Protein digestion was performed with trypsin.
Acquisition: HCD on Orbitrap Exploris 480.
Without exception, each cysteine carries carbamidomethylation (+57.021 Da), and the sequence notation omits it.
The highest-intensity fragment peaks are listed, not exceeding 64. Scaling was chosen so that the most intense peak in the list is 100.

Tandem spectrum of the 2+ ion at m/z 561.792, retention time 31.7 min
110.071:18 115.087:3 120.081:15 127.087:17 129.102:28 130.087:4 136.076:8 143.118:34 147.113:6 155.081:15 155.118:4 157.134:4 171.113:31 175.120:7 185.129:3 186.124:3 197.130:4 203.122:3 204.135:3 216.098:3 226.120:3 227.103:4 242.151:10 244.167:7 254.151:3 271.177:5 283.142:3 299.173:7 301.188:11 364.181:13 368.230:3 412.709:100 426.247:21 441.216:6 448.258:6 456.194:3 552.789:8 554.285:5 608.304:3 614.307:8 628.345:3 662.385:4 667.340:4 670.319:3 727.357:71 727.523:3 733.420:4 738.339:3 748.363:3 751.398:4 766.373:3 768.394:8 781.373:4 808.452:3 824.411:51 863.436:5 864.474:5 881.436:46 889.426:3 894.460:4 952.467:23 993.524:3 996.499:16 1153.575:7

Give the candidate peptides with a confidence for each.
GLAGPPGM(ox)PGPR, 0.90 / GLAGPP(ox)GMPGPR, 0.10

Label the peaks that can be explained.
127.087 is int. GP-CO, 143.118 is a2, 155.081 is int. GP, 157.134 is int. LA-CO, 171.113 is b2, 175.120 is y1, 185.129 is int. LA, 226.120 is int. AGP, 242.151 is b3, 271.177 is a4, 299.173 is b4, 364.181 is y7^2, 412.709 is y8^2, 426.247 is y4, 441.216 is y9^2, 456.194 is int. PGM(ox)PG, 552.789 is prec-H2O^2, 727.357 is y7, 824.411 is y8, 881.436 is y9, 952.467 is y10

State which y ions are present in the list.
y1, y4, y7, y8, y9 and y10.

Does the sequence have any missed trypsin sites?
No.

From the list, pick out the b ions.
b2, b3 and b4.

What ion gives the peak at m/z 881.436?
The annotation at m/z 881.436 is y9, which stands for the last 9 residues (GPPGMPGPR), charge 1+.